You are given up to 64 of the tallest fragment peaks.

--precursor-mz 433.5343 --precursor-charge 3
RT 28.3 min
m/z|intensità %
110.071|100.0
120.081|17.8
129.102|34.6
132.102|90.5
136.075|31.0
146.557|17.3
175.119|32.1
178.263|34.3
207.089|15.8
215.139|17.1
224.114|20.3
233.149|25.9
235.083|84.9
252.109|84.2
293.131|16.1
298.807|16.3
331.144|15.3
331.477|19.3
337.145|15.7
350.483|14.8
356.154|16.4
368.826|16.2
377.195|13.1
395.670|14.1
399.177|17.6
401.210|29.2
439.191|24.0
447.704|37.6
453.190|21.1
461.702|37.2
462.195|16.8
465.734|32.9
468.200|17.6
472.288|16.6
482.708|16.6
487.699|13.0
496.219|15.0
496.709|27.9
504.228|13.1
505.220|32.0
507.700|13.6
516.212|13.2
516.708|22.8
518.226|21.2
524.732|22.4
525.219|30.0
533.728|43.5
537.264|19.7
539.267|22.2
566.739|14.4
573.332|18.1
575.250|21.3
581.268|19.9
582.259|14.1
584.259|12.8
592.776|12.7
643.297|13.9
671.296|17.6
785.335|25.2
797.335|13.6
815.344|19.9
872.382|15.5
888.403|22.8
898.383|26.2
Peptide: NHFDRDHSGTL, probability 99%
Modifications: none
Elemental formula: C54H79N19O19
Mass error: +0.9 ppm
Share of listed intensity explained: 46%
Cleavages seen: 8 of 10
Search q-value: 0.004
From protein: Alpha-actinin-1 (ACTN1, P12814)
Taxon: Homo sapiens
Labelled peaks: Imm-H = 110.071; Imm-F = 120.081; y1+ = 132.102; y2-H2O+ = 215.139; a2+ = 224.114; y2+ = 233.149; b2-NH3+ = 235.083; b2+ = 252.109; b3+ = 399.177; b7-NH3++ = 453.190; b7++ = 461.702; b8-H2O++ = 496.219; b8-NH3++ = 496.709; b8++ = 505.220; b9-NH3++ = 525.219; b9++ = 533.728; b10-H2O++ = 575.250; b10++ = 584.259; y10++ = 592.776; b6+ = 785.335

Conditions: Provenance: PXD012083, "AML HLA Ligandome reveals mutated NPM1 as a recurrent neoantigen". Taxonomy: Homo sapiens. Sample details: clinical group: acute myeloid leukemia; extract: HLA-bound peptides (immunoprecipitation). Protease: none. Fragmented using HCD.